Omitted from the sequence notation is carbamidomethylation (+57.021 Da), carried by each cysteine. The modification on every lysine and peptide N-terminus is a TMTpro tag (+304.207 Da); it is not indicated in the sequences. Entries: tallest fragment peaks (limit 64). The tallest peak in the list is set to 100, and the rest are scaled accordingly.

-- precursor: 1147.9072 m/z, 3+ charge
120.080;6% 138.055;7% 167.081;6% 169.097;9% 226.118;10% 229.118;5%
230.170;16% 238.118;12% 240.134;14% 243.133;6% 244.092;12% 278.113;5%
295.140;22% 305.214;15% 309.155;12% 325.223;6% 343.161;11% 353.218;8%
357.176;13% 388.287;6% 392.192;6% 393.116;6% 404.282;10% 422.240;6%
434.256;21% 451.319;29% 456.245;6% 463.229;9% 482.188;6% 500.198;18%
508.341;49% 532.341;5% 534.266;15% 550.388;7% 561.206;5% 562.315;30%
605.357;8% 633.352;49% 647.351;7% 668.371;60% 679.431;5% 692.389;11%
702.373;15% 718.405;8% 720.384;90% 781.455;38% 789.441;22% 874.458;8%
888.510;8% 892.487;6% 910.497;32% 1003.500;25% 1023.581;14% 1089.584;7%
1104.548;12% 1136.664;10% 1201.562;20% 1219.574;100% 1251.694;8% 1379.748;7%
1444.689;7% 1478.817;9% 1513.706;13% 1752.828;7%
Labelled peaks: 451.319 [y1] | 508.341 [y2] | 668.371 [y3] | 781.455 [y4] | 910.497 [y5] | 1023.581 [y6] | 1136.664 [y7] | 1251.694 [y8] | 1379.748 [y9] | 1478.817 [y10] | 434.256 [b1] | 562.315 [b2] | 633.352 [b3] | 720.384 [b4] | 874.458 [b6] | 1003.500 [b7] | 1104.548 [b8] | 1219.574 [b9] | 1444.689 [b11] | 892.487 [y5-18] | 702.373 [b4-18] | 1201.562 [b9-18] | 1513.706 [b12-98] | 1752.828 [b15-98] | 605.357 [a3] | 692.389 [a4] | 169.097 [PA internal] | 226.118 [PQ internal] | 229.118 [DL internal] | 240.134 [PAA internal] | 243.133 [LE internal] | 244.092 [QD internal] | 343.161 [VQD internal] | 353.218 [PAAI internal] | 357.176 [QDL internal] | 393.116 [PQS(+79.97) internal] | 456.245 [IVQD internal] | 500.198 [PGETD internal] | 561.206 [PQS(+79.97)PA internal] | 305.214 [whole tag]
Match: EQASPGETDPQS(+79.97)PAAIVQDLLELCGK
Estimated confidence: very high
Elemental formula: C132[13C]14H240N33[15N]4O53PS | Monoisotopic mass: 3440.7032 Da | Share of listed intensity explained: 79% | Cleavages seen: 19 of 25 | Protein: Ras-responsive element-binding protein 1 (Rreb1, Q3UH06) | Protein positions: 1656-1681

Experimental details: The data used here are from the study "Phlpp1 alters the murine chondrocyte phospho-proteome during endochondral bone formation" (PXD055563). Organism of origin: Mus musculus. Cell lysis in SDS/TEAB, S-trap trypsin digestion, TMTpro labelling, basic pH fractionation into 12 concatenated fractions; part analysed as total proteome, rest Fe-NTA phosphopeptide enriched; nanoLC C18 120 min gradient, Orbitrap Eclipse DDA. The sample: material: chondrocytes; extract: phosphopeptide enriched (Fe-NTA); fraction: 07. Digestion of the proteins employed trypsin.